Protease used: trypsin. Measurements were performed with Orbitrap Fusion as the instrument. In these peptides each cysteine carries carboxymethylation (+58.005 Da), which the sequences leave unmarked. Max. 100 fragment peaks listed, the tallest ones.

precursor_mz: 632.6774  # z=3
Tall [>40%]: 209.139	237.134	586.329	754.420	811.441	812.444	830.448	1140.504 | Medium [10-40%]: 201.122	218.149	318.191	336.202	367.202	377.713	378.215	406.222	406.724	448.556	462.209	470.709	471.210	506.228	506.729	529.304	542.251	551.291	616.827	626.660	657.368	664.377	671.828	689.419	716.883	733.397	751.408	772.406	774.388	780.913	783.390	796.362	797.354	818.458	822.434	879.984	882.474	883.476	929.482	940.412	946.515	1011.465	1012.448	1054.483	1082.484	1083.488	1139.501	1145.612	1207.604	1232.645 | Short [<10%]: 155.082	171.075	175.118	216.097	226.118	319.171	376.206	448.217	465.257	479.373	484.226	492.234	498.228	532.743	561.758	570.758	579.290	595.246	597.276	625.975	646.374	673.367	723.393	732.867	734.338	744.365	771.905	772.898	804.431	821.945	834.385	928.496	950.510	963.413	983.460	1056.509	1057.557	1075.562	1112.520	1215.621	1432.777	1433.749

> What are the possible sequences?
HVVQSISAQQEKETIAK
How sure: 99%

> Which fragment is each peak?
mz,ion
201.12,y2-NH3
209.14,a2
216.10,int. QS
218.15,y2
237.13,b2
318.19,b3-H2O
336.20,b3
367.20,b7-H2O^2+
376.21,b7^2+
551.29,b5
616.83,y11^2+
664.38,b6
673.37,y12^2+
689.42,y6
716.88,y13^2+
732.87,b13^2+
733.40,b7-H2O
751.41,b7
771.91,y14-H2O^2+
772.41,y14-NH3^2+
774.39,b14-H2O^2+
780.91,y14^2+
783.39,b14^2+
804.43,b8-H2O
818.46,y7
830.45,y15^2+
879.98,y16^2+
929.48,y8-NH3
946.52,y8
950.51,b9
1057.56,y9-NH3
1145.61,y10
1207.60,b11
1215.62,y11-NH3
1232.65,y11

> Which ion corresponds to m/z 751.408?
m/z: 751.408 | Ion: b7 | Description: the first 7 residues (HVVQSIS), charge 1+

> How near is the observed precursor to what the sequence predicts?
Calculation gives m/z 632.6777, hence an error of -0.5 ppm.

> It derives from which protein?
ATP synthase subunit b (A0A4X1TA12), residues 260 to 276 (other genes whose proteins hold it: 1).